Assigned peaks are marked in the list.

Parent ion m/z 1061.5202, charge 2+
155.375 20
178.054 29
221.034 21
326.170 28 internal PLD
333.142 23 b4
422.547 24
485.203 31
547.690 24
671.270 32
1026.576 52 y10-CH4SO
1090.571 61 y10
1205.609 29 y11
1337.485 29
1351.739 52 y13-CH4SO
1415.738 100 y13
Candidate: STGSSTWPLDPGVEVTLTM(ox)K
Confidence in the match: 0.60
Other contenders: other - 0.40
Neutral mass: 2121.026 Da

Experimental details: For digestion, trypsin was used. MS2 spectra: HCD, acquired on Q Exactive.